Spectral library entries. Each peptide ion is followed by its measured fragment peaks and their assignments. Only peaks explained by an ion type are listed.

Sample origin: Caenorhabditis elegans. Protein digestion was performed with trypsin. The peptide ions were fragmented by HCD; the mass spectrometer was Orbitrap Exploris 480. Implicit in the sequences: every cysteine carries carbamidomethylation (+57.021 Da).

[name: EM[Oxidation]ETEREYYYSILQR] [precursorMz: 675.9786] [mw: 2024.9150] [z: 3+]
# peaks
136.075;100 immonium Y / 175.117;8 y1 / 213.085;4 b2-CH4SO /
259.072;12 b2-H2O / 303.173;6 y2 / 416.260;17 y3 /
452.176;4 b7-H2O^2+ / 529.342;15 y4 / 616.375;49 y5 /
695.847;5 y10^2+ / 760.374;6 y11^2+ / 774.296;4 b6-H2O /
779.438;37 y6 / 810.898;11 y12^2+ / 866.912;9 y13-NH3^2+ /
875.424;29 y13^2+ / 903.343;16 b7-H2O / 942.491;9 y7 /
1066.400;15 b8-H2O / 1084.420;4 b8 / 1229.456;11 b9-H2O /
1247.483;5 b9
P(correct): 99%

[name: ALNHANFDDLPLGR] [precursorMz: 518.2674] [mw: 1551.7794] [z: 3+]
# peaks
120.080;31 immonium F / 157.133;15 a2 / 221.641;29 y4^2+ /
232.139;8 y2 / 245.127;55 b5-H2O^2+ / 345.223;19 y3 /
436.230;6 b4 / 442.275;100 y4 / 507.267;9 b5 /
555.356;9 y5 / 621.309;10 b6 / 670.386;9 y6 /
998.425;32 b9
P(correct): 99%

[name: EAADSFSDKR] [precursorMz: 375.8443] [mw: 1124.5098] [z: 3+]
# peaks
120.080;86 immonium F / 173.091;41 a2 / 175.118;100 y1 /
183.075;26 b2-H2O / 303.212;62 y2 / 326.673;28 y5^2+ /
370.188;75 y6^2+ / 427.701;72 y7^2+ / 463.221;38 y8^2+ /
505.272;57 y4 / 652.337;29 y5 / 739.369;29 y6
P(correct): 99%

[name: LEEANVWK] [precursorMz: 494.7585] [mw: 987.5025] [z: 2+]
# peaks
129.101;14 y1-H2O / 130.085;8 y1-NH3 / 147.112;14 y1 /
159.090;8 immonium W / 186.087;4 int(AN) / 215.138;100 a2 /
243.132;50 b2 / 259.092;3 int(EE) / 285.154;5 int(ANV) /
297.117;7 int(EAN-H2O) / 315.129;18 int(EAN) / 316.168;3 y2-NH3 /
333.191;56 y2 / 372.174;3 b3 / 414.195;11 int(EANV) /
432.258;9 y3 / 444.172;5 int(EEAN) / 546.301;12 y4 /
617.336;27 y5 / 728.367;8 y6-H2O / 746.378;82 y6 /
857.410;13 y7-H2O / 875.422;52 y7
P(correct): 99%